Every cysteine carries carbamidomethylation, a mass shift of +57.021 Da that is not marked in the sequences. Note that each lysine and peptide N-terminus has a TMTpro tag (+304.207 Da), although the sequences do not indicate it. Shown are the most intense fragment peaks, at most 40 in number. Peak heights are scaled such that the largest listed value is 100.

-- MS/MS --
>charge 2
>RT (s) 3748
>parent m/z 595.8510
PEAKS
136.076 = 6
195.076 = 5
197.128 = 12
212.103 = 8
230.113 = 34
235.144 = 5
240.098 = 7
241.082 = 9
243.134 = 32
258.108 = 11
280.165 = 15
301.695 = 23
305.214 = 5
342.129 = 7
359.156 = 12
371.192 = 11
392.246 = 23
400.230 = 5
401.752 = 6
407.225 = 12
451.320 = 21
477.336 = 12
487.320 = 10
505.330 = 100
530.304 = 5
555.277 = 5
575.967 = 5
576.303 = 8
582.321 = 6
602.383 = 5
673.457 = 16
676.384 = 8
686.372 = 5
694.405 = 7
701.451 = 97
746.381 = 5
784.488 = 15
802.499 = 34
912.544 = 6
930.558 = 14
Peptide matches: {"SIPVTQEL": "99%"}
Molecular formula: C47[13C]7H92N10[15N]2O17
Precursor error: -0.4 ppm
Protein match: Inositol 1,4,5-trisphosphate-gated calcium channel ITPR1 (Itpr1, P11881)
Taxon: Mus musculus
Neutral mass: 1189.687 Da
Peak identities: 505.330 b2, 701.451 b4, 802.499 b5, 230.113 int. TQ, 243.134 y2-H2O, 392.246 b1, 673.457 a4, 784.488 b5-H2O, 930.558 b6, 359.156 int. TQE, 197.128 int. PV, 477.336 a2, 258.108 int. QE, 371.192 y3-H2O, 487.320 b2-H2O, 212.103 int. TQ-H2O, 240.098 int. QE-H2O, 912.544 b6-H2O, 555.277 int. PVTQE, 686.372 y6, 602.383 b3, 305.214 cleaved tag

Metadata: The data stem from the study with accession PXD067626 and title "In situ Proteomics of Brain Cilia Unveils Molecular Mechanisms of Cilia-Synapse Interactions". The biological source of the sample is Mus musculus. Sample conditions: extract: streptavidin-enriched biotinylated proteins; fraction: fraction 3. Digestion of the proteins employed trypsin. Spectra were acquired by HCD fragmentation.